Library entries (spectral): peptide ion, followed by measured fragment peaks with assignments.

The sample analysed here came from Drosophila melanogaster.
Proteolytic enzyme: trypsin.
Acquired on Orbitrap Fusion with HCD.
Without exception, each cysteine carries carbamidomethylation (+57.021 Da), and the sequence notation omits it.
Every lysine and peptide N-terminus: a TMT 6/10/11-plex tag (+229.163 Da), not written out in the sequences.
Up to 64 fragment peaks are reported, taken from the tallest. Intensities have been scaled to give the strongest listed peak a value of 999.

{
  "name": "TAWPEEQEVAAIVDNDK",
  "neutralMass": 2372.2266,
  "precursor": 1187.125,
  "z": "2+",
  "Mz": [120.081, 136.076, 138.055, 170.092, 173.149, 175.119, 176.159, 188.159, 199.108, 204.087, 218.096, 227.102, 227.961, 230.170, 246.090, 258.108, 273.144, 303.222, 313.244, 317.128, 331.217, 356.145, 358.228, 374.259, 376.275, 384.243, 402.255, 464.203, 482.206, 484.203, 491.301, 560.340, 588.334, 605.345, 613.246, 662.365, 712.314, 720.371, 809.435, 814.431, 819.441, 854.390, 908.506, 932.521, 943.468, 1003.565, 1004.556, 1007.567, 1074.601, 1095.566, 1163.658, 1173.665, 1200.572, 1201.572, 1303.711, 1371.679, 1441.718, 1442.719, 1555.803, 1588.843, 1768.891, 1769.884, 1785.910, 1786.908],
  "i": [63, 98, 57, 83, 46, 76, 103, 100, 44, 46, 53, 54, 135, 845, 154, 50, 44, 69, 51, 152, 306, 100, 74, 238, 639, 53, 999, 50, 51, 81, 76, 326, 512, 372, 124, 93, 57, 153, 120, 70, 175, 56, 131, 72, 69, 110, 78, 74, 171, 54, 77, 77, 112, 116, 69, 62, 50, 61, 55, 64, 44, 59, 62, 176],
  "ann": ["", "", "", "", "", "", "", "", "int. PE-CO", "", "", "int. PE", "", "tag ion", "", "int. EQ", "", "a1", "", "", "b1", "int. PEE", "", "a2", "y1", "b2-H2O", "b2", "", "", "int. PEEQ", "y2", "a3", "b3", "y3", "int. PEEQE", "", "int. PEEQEV", "y4", "", "b5", "y5", "", "", "y6", "b6", "y7", "", "", "y8", "", "", "y9", "b8", "b8 isotope", "", "", "b11", "b11 isotope", "", "", "b14", "b14 isotope", "y14", ""]
}
Estimated confidence: almost certain, 99%

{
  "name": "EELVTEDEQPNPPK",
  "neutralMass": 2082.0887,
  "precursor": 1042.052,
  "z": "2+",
  "Mz": [138.055, 163.060, 167.081, 168.065, 175.119, 184.108, 186.153, 188.160, 204.086, 212.102, 227.955, 227.966, 230.170, 245.077, 309.155, 331.217, 346.124, 359.212, 376.275, 412.254, 415.265, 460.259, 473.328, 475.167, 488.255, 552.371, 570.381, 573.344, 601.339, 672.413, 684.424, 695.395, 700.407, 757.428, 764.449, 781.476, 783.444, 801.455, 892.505, 902.502, 912.486, 930.497, 1027.517, 1033.537, 1038.579, 1045.524, 1146.569, 1153.602, 1161.473, 1173.583, 1174.566, 1191.592, 1274.628, 1282.646, 1284.613, 1302.624, 1383.695, 1468.697, 1495.709, 1496.692, 1513.723, 1514.702, 1924.965, 1925.748],
  "i": [80, 25, 26, 28, 23, 20, 20, 22, 60, 81, 29, 25, 366, 36, 24, 66, 47, 159, 455, 61, 33, 97, 244, 20, 335, 74, 999, 90, 413, 75, 61, 43, 434, 29, 29, 276, 51, 140, 52, 25, 47, 116, 22, 39, 24, 365, 47, 20, 21, 26, 271, 110, 79, 20, 36, 296, 27, 26, 26, 34, 121, 23, 29, 20],
  "ann": ["", "", "", "", "", "int. PN-CO", "", "", "", "int. PN", "", "", "tag ion", "int. ED", "int. PNP", "a1", "int. TED", "b1", "y1", "", "", "a2", "y2", "int. TEDE", "b2", "y3-H2O", "y3", "a3", "b3", "a4", "y4", "", "b4", "", "y5-NH3", "y5", "b5-H2O", "b5", "y6-NH3", "a6", "b6-H2O", "b6", "b7-H2O", "precursor-NH3++", "y7", "b7", "a8", "y8", "", "", "b8", "", "a9", "y9", "b9-H2O", "b9", "y10", "", "b11-H2O", "b11-NH3", "b11", "", "", ""]
}
Estimated confidence: almost certain, 99%

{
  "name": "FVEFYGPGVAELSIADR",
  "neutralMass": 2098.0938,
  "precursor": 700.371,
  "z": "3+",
  "Mz": [115.087, 120.081, 136.076, 155.081, 175.119, 197.129, 201.087, 212.103, 226.155, 227.961, 230.170, 254.149, 256.176, 283.176, 343.254, 344.155, 369.739, 376.276, 377.239, 390.202, 399.185, 400.720, 405.257, 405.758, 414.291, 440.776, 441.278, 447.311, 456.339, 471.312, 476.307, 513.240, 561.298, 571.379, 579.325, 585.381, 599.371, 600.392, 605.349, 610.411, 613.383, 616.351, 672.426, 674.383, 698.462, 713.476, 724.423, 731.373, 752.418, 803.426, 809.378, 813.494, 814.496, 845.456, 859.436, 874.464, 915.480, 916.483, 943.537, 972.504, 973.507, 1030.549, 1058.516, 1127.582],
  "i": [99, 369, 999, 548, 533, 103, 110, 108, 115, 405, 659, 135, 177, 124, 172, 89, 248, 149, 135, 99, 124, 88, 331, 344, 124, 141, 190, 88, 137, 99, 110, 194, 231, 105, 158, 140, 118, 104, 653, 89, 131, 97, 118, 117, 96, 210, 88, 119, 402, 214, 105, 209, 212, 156, 256, 397, 100, 116, 158, 201, 229, 128, 130, 90],
  "ann": ["", "imm F", "imm Y", "", "y1", "", "", "int. GPG", "", "", "tag ion", "int. PGV", "", "", "", "y3-NH3", "", "", "b1", "", "", "", "", "", "", "", "", "", "", "", "b2", "", "y5", "", "", "", "", "", "b3", "", "", "", "", "y6", "", "", "a4", "", "b4", "y7", "", "", "", "", "", "y8", "b5", "b5 isotope", "", "b6", "b6 isotope", "y10", "", ""]
}
Estimated confidence: almost certain, 99%